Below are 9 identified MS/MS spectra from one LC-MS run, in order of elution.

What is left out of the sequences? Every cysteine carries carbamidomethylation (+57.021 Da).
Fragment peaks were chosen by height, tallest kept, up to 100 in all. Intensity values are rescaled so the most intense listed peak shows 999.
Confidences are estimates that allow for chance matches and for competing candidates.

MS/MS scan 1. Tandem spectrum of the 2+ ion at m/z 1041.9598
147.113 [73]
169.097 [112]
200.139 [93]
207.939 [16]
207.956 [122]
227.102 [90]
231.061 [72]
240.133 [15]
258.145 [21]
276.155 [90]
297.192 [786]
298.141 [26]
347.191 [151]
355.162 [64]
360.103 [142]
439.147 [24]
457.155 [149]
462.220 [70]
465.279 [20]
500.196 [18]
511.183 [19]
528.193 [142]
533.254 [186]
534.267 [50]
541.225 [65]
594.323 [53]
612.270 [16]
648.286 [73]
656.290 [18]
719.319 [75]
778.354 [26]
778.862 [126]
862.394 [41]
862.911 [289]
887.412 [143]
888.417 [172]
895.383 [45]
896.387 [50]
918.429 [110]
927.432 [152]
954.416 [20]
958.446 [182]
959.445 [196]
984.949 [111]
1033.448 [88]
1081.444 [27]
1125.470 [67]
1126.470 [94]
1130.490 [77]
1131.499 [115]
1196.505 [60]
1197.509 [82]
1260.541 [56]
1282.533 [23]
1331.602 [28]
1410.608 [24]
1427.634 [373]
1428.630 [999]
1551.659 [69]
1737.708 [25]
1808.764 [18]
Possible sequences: {"DDEPAKPAEGDAPAADADAEK": "99%"}
Modifications: none
Calculated mass: 2081.9025 Da
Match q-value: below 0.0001
Protein match: Polyribonucleotide nucleotidyltransferase (pnp, A0A9R0UBP2)
Position in protein: 729-749
Measured neutral mass: 2081.905 Da
Interpreted peaks: 147.113 [y1], 231.061 [b2], 240.133 [internal APA], 258.145 [y2-H2O], 276.155 [y2], 297.192 [internal PAK], 298.141 [internal EPA], 347.191 [y3], 355.162 [internal PAEG], 360.103 [b3], 439.147 [b4-H2O], 457.155 [b4], 462.220 [y4], 465.279 [internal PAKPA], 500.196 [a5], 528.193 [b5], 533.254 [y5], 541.225 [internal PAEGDA], 594.323 [internal PAKPAE], 648.286 [y6], 656.290 [b6], 719.319 [y7], 887.412 [y9], 895.383 [b19-H2O²⁺], 958.446 [y10], 959.445 [y10 iso1], 1033.448 [prec-NH3²⁺], 1125.470 [b11], 1126.470 [b11 iso1], 1130.490 [y12], 1196.505 [b12], 1197.509 [b12 iso1], 1410.608 [y15-NH3], 1427.634 [y15]

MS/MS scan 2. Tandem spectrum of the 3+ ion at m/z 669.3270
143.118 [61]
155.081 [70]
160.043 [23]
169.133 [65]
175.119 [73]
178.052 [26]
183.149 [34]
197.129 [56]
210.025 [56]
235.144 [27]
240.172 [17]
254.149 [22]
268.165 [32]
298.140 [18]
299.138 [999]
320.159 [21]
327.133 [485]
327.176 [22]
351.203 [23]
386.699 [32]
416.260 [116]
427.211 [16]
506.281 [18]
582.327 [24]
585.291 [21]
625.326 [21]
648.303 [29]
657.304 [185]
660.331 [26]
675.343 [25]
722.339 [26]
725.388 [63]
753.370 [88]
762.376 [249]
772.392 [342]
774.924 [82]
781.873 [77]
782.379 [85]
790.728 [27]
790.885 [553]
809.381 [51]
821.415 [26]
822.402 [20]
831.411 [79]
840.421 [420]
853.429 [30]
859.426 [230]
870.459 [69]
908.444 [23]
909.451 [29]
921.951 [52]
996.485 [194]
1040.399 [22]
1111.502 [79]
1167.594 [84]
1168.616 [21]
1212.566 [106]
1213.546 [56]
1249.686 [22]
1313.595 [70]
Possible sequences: {"YYVGPLTTDHSPSGDQIR": "99%"}
Modifications: none
Calculated mass: 2004.9541 Da
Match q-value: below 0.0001
Protein match: PPE family domain-containing protein (RAM_26675, A0A9R0P005)
Position in protein: 33-50
Measured neutral mass: 2004.959 Da
Interpreted peaks: 155.081 [internal GP], 175.119 [y1], 254.149 [internal VGP], 268.165 [internal GPL], 299.138 [a2], 320.159 [internal YVG], 327.133 [b2], 386.699 [y7²⁺], 416.260 [y3], 648.303 [y12-H2O²⁺], 657.304 [y12²⁺], 675.343 [y6], 753.370 [y14-H2O²⁺], 762.376 [y14²⁺], 772.392 [y7], 781.873 [y15-H2O²⁺], 782.379 [y15-NH3²⁺], 790.885 [y15²⁺], 831.411 [y16-H2O²⁺], 840.421 [y16²⁺], 859.426 [y8], 921.951 [y17²⁺], 996.485 [y9], 1111.502 [y10], 1212.566 [y11], 1313.595 [y12]

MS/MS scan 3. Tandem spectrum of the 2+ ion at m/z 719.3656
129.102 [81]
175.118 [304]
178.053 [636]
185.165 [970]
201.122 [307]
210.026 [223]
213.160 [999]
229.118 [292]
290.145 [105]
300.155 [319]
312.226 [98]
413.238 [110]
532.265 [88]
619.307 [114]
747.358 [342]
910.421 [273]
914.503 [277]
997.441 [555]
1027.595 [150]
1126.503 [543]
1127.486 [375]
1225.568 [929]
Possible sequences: {"IVVESYQSLEDR": "99%"}
Modifications: none
Calculated mass: 1436.7147 Da
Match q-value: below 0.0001
Protein match: Ribosomal RNA small subunit methyltransferase H (rsmH, A0A9R0UBN4)
Position in protein: 241-252
Measured neutral mass: 1436.717 Da
Interpreted peaks: 175.118 [y1], 185.165 [a2], 201.122 [internal SL], 213.160 [b2], 229.118 [internal VE], 290.145 [y2], 312.226 [b3], 532.265 [y4], 619.307 [y5], 747.358 [y6], 910.421 [y7], 997.441 [y8], 1126.503 [y9], 1225.568 [y10]

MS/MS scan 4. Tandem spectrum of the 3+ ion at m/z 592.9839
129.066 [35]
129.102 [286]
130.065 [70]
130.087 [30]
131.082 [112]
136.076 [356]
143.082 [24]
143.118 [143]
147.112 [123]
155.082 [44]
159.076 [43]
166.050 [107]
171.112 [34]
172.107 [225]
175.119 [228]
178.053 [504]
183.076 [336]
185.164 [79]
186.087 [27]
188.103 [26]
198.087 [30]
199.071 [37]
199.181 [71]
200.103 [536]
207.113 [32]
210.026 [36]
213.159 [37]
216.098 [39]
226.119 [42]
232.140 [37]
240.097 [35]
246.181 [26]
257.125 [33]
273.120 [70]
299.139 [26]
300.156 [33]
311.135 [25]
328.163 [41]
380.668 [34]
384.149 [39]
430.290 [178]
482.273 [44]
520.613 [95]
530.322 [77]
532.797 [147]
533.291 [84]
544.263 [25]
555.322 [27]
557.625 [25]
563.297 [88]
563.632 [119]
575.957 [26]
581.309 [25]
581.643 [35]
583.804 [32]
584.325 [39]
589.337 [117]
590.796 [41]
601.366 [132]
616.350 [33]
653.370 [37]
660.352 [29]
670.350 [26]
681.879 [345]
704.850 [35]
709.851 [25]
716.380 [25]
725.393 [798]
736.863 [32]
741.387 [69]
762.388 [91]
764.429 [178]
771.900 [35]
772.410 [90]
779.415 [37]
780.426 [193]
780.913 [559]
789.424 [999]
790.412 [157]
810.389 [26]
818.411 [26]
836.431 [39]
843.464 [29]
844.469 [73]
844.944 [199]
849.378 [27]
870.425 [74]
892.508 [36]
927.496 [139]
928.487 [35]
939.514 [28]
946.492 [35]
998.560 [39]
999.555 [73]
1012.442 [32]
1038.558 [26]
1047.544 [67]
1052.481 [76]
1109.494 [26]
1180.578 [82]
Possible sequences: {"AQQSGQLTAIYADVRR": "99%"}
Modifications: none
Calculated mass: 1775.9278 Da
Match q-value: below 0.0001
Protein match: Trigger factor (tig, A0A9R0UC52)
Position in protein: 395-410
Measured neutral mass: 1775.930 Da
Interpreted peaks: 136.076 [imm. Y], 172.107 [a2], 175.119 [y1], 183.076 [b2-NH3], 186.087 [internal GQ], 188.103 [internal QS-CO], 198.087 [internal QS-H2O], 200.103 [b2], 216.098 [internal QS], 257.125 [internal QQ], 273.120 [internal QSG], 311.135 [b3-NH3], 328.163 [b3], 430.290 [y3], 482.273 [y8²⁺], 532.797 [y9²⁺], 589.337 [y10²⁺], 616.350 [y5], 653.370 [y11²⁺], 681.879 [y12²⁺], 716.380 [y13-H2O²⁺], 725.393 [y13²⁺], 762.388 [y6-NH3], 779.415 [y6], 780.426 [y14-H2O²⁺], 780.913 [y14-NH3²⁺], 789.424 [y14²⁺], 844.944 [y15-NH3²⁺], 892.508 [y7]

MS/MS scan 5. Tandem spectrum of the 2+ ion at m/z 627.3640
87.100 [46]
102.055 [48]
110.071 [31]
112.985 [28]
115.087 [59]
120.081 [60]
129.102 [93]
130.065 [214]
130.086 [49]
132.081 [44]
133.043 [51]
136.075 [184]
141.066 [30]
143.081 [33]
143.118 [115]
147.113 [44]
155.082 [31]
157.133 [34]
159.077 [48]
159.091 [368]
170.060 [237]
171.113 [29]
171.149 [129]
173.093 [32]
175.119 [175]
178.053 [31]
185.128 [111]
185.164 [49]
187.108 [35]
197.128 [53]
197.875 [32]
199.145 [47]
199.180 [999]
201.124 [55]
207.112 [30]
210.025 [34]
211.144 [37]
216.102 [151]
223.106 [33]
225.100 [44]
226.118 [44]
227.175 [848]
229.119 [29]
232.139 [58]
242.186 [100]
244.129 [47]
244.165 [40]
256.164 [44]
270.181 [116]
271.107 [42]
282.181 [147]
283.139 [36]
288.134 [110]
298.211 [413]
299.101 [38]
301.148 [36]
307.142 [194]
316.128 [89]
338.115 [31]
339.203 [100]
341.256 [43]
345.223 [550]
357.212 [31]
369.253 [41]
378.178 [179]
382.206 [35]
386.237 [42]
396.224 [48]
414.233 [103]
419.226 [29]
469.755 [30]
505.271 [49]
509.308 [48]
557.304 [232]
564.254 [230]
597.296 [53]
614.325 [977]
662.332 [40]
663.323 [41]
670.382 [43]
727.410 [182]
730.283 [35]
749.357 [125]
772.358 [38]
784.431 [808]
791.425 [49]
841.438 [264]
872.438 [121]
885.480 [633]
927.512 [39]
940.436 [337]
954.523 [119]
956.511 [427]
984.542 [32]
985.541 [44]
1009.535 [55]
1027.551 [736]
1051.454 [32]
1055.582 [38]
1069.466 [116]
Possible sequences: {"LLAATGIGPDLGR": "99%"}
Modifications: none
Calculated mass: 1252.7139 Da
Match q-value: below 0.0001
Protein match: 3-(3-hydroxyphenyl)propionate hydroxylase (mhpA, A0A9R0NR78)
Position in protein: 54-66
Measured neutral mass: 1252.713 Da
Interpreted peaks: 115.087 [internal AA-CO], 141.066 [internal TG-H2O], 143.081 [internal AA], 143.118 [internal GI-CO], 155.082 [internal GP], 157.133 [internal LA-CO], 159.077 [internal TG], 171.113 [internal GI], 173.093 [internal AT], 175.119 [y1], 185.128 [internal LA], 199.180 [a2], 201.124 [internal DL-CO], 226.118 [internal AAT-H2O], 227.175 [b2], 229.119 [internal DL], 232.139 [y2], 244.129 [internal AAT], 256.164 [internal LAA], 298.211 [b3], 301.148 [internal AATG], 341.256 [a4], 345.223 [y3], 357.212 [internal LAAT], 369.253 [b4], 469.755 [y10-H2O²⁺], 505.271 [y11-H2O²⁺], 509.308 [b6-H2O], 557.304 [y5], 597.296 [y6-NH3], 614.325 [y6], 727.410 [y7], 784.431 [y8], 885.480 [y9], 956.511 [y10], 1009.535 [y11-H2O], 1027.551 [y11]

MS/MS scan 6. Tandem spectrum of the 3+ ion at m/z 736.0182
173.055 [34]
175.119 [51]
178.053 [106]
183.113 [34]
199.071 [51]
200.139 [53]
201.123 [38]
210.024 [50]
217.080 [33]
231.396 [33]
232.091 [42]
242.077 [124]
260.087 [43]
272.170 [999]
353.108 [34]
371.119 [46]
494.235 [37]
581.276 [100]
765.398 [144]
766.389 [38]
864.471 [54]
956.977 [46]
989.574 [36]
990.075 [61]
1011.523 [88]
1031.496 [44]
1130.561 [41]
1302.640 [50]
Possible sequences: {"DGSESTLDVSGFFVAIGHDPR": "90%"}
Modifications: none
Calculated mass: 2205.0338 Da
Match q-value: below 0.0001
Protein match: Thioredoxin reductase (RAM_47960, A0A9R0P8I3)
Position in protein: 191-211
Measured neutral mass: 2205.033 Da
Interpreted peaks: 173.055 [b2], 175.119 [y1], 199.071 [internal SE-H2O], 217.080 [internal SE], 232.091 [a3], 242.077 [b3-H2O], 260.087 [b3], 272.170 [y2], 371.119 [b4-H2O], 581.276 [y5], 765.398 [y7], 864.471 [y8], 1011.523 [y9], 1302.640 [y12]

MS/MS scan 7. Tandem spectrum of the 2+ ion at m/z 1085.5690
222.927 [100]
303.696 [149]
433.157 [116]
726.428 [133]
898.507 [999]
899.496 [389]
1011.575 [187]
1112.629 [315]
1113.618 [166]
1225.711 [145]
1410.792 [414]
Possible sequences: {"STEDVDLGQLTLPVEGDLIR": "90%"}
Modifications: none
Calculated mass: 2169.1165 Da
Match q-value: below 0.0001
Protein match: Arginine--tRNA ligase (argS, A0A9R0P5A8)
Position in protein: 450-469
Measured neutral mass: 2169.123 Da
Interpreted peaks: 433.157 [b4], 898.507 [y8], 1011.575 [y9], 1112.629 [y10], 1225.711 [y11], 1410.792 [y13]

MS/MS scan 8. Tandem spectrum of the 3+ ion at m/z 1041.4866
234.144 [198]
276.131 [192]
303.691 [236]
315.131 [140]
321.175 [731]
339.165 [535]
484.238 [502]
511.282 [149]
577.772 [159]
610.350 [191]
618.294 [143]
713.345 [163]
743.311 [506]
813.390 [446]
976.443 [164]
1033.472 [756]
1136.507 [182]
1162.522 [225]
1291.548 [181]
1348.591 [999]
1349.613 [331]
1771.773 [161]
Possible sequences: {"EVQADAEPLNSVVFFQGEEGYTDLYSSK": "90%"}
Modifications: none
Calculated mass: 3121.4404 Da
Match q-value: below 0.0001
Protein match: Dipeptide/oligopeptide ABC transporter periplasmic protein (RAM_41245, A0A9R0P5V1)
Position in protein: 377-404
Measured neutral mass: 3121.438 Da
Interpreted peaks: 234.144 [y2], 276.131 [internal FQ], 321.175 [y3], 339.165 [b3-H2O], 484.238 [y4], 511.282 [internal PLNSV], 610.350 [internal PLNSVV], 743.311 [b7], 813.390 [y7], 976.443 [y8], 1033.472 [y9], 1136.507 [b11-H2O], 1162.522 [y10], 1291.548 [y11], 1348.591 [y12]

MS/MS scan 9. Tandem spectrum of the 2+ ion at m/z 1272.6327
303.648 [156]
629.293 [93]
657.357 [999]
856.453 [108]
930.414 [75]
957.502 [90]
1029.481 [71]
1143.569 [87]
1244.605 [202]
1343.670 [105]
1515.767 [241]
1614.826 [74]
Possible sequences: {"DNGTQITEAVTAVTWTAQPGNELK": "90%"}
Modifications: none
Calculated mass: 2543.2504 Da
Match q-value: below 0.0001
Protein match: YncI copper-binding domain-containing protein (RAM_00475, A0A9R0NQ68)
Position in protein: 101-124
Measured neutral mass: 2543.251 Da
Interpreted peaks: 629.293 [b6], 657.357 [y6], 856.453 [y8], 930.414 [b9], 957.502 [y9], 1029.481 [b10], 1143.569 [y10], 1244.605 [y11], 1343.670 [y12], 1515.767 [y14], 1614.826 [y15]

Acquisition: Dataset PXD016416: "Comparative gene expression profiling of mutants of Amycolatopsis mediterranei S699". The sample was prepared from Amycolatopsis mediterranei S699. Sample details: material: cells. The peptides come from proteins digested with trypsin. Acquisition was done on Q Exactive.